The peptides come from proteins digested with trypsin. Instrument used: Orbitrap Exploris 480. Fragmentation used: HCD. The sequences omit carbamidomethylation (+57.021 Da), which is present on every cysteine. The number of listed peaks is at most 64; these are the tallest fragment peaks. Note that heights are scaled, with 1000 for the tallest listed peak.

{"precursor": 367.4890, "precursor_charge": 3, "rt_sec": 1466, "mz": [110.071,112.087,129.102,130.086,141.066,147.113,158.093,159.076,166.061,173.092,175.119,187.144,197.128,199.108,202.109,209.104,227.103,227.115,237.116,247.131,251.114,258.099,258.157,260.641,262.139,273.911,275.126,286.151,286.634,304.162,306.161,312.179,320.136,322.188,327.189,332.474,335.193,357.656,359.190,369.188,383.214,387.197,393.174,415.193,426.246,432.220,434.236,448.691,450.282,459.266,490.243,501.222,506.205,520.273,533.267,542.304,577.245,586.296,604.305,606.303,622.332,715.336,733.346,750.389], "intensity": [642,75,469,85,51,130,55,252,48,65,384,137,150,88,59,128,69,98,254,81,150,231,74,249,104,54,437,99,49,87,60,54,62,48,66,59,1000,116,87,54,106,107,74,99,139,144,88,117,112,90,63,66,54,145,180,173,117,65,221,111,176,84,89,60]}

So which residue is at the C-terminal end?
K (lysine).

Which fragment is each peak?
y1 +K at 147.113; y2 +D at 262.139; y4 +DE at 506.205; y5 +A at 577.245; y6^2 +H at 357.656; y7^2 +A at 393.174; y1-H2O at 129.102; y1-NH3 at 130.086; y8-H2O^2 at 448.691; a2 at 159.076; H immonium at 110.071

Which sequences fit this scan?
* DAEAHADEDK	0.99

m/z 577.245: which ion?
m/z 577.245 is identified as y5, representing the last 5 residues (ADEDK), charge 1+.

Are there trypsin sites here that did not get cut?
Zero missed sites.

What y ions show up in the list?
y1, y2, y4, y5, y6 and y7.

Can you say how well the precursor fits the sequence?
With a calculated m/z of 367.4879, the error comes to +3.1 ppm.